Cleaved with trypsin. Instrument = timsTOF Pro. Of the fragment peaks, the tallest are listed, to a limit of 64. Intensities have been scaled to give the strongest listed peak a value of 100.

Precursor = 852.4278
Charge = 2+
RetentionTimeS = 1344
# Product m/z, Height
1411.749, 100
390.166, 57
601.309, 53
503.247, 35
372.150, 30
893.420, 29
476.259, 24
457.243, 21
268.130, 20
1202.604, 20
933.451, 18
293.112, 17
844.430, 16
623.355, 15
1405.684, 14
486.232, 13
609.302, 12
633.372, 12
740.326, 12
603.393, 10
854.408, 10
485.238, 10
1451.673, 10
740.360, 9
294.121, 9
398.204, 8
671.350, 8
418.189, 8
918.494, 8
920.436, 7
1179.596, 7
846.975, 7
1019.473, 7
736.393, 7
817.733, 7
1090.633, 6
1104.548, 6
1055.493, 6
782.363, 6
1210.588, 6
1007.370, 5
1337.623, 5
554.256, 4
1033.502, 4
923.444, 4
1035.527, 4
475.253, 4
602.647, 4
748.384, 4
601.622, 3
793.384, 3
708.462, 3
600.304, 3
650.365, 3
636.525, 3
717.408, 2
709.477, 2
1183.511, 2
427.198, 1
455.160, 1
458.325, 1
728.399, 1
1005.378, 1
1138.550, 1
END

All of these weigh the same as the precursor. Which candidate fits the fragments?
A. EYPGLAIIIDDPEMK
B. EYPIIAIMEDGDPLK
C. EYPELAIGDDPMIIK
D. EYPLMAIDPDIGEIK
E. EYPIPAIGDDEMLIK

E fits best.

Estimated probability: 99%
What each peak is: 293.112 b2, 372.150 b3-H2O, 390.166 b3, 475.253 a4, 485.238 b4-H2O, 503.247 b4, 600.304 b5, 601.309 y11^2, 633.372 y5, 671.350 b6, 748.384 y6, 920.436 y8, 1104.548 y10, 1411.749 y13